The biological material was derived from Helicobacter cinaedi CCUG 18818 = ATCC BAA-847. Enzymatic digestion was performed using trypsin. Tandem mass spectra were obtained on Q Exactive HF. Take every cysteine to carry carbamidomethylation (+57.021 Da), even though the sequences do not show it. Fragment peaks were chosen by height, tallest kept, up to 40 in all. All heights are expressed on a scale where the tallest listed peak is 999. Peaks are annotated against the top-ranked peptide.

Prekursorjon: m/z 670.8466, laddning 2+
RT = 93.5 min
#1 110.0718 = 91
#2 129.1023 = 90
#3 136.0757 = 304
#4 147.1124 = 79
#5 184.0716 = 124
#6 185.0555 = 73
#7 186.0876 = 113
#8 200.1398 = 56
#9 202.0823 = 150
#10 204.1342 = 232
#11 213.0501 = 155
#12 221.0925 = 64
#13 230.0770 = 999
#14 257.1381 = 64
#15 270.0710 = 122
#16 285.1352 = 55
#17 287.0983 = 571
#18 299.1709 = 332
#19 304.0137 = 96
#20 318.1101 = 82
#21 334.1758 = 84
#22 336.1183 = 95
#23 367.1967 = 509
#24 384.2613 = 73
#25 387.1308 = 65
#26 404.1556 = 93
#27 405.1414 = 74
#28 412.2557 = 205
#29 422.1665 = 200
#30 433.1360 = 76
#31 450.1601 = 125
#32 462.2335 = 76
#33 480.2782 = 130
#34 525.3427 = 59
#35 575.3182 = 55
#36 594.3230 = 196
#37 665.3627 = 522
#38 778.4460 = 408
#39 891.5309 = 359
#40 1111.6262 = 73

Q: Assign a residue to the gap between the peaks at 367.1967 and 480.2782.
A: The peaks are 113.0815 apart, matching leucine or isoleucine (L/I) with residue mass 113.0841.

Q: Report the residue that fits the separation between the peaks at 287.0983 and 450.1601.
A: Peak-to-peak difference 163.0618; matches tyrosine (Y), residue mass 163.0633.

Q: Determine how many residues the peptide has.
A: 12 residues.

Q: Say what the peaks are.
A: 147.11 (y1 +K), 204.13 (y2 +G), 367.20 (y3 +Y), 480.28 (y4 +I), 594.32 (y5 +N), 665.36 (y6 +A), 778.45 (y7 +I), 891.53 (y8 +L), 1111.63 (y10 +GY), 230.08 (b2 +ND), 287.10 (b3 +G), 450.16 (b4 +Y), 129.10 (y1-18), 213.05 (b2-17), 270.07 (b3-17), 433.14 (b4-17), 202.08 (a2), 422.17 (a4), 186.09 (int AN), 221.09 (int GY), 299.17 (int IAN), 334.18 (int GYL), 336.12 (int DGY), 412.26 (int LIAN), 462.23 (int ANIY), 136.08 (immonium Y)

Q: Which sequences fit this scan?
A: NDGYLIANIYGK [very strong, 99%]